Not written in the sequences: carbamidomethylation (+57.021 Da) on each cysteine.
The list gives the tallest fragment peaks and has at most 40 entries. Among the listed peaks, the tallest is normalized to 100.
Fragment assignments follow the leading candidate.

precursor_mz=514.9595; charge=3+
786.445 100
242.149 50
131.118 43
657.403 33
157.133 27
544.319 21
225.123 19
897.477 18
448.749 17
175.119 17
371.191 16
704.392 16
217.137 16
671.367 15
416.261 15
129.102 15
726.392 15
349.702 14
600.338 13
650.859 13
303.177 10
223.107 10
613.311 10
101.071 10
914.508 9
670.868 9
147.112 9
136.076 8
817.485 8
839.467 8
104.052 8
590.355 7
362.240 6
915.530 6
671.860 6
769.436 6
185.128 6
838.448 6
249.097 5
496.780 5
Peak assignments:
147.112 y1
362.240 y3
590.355 y5
704.392 y6
817.485 y7
185.128 b2
613.311 b5
726.392 b6
839.467 b7
129.102 y1-H2O
670.868 y11-H2O++
671.367 y11-NH3++
157.133 a2
101.071 imm Q
136.076 imm Y
Candidates:
#1 AIQHYLLNDLSKK (secure, 99%)
Precursor error: +0.1 ppm
Bond coverage: 7 of 12
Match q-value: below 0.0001
Measured neutral mass: 1541.857 Da
Stretches of unproven order: A1-I2, Q3-Y5, D9-L10, S11-K12

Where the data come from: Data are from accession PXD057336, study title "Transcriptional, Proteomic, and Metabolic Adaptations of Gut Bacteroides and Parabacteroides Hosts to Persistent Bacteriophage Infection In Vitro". The protein sample was treated with trypsin for digestion. Precursors were fragmented using HCD; instrument: Orbitrap Exploris 480.